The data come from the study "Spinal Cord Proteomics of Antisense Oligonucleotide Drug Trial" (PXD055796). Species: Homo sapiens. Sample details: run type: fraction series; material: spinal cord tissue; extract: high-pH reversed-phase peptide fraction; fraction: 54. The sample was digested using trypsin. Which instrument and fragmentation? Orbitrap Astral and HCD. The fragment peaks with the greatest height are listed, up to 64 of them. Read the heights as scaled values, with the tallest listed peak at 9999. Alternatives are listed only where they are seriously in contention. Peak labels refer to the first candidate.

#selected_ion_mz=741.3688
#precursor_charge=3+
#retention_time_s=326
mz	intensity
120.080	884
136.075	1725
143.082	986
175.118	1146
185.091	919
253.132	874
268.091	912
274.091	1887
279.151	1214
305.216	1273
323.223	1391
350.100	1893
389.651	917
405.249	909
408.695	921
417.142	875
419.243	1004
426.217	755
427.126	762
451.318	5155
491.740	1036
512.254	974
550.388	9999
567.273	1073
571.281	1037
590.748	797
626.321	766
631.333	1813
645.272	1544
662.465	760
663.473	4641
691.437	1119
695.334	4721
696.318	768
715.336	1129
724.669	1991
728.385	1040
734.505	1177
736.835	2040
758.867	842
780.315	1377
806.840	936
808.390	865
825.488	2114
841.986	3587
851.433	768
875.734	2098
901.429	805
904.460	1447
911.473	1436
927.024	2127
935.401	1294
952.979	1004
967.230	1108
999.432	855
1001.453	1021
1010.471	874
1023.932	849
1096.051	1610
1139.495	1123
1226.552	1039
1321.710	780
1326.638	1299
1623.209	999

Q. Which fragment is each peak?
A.
451.318  y1
550.388  y2
663.473  y3
734.505  y4
567.273  b2
695.334  b3
1010.471  b6
1139.495  b7
1226.552  b8
1326.638  y9-NH3
631.333  b3-CH4SO
728.385  b4-CH4SO
350.100  int. SDM(ox)
305.216  whole tag

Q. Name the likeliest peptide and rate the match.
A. (tmtpro)-DM(ox)QPSMESDM(ox)ALVK(tmtpro) (prob. 95%)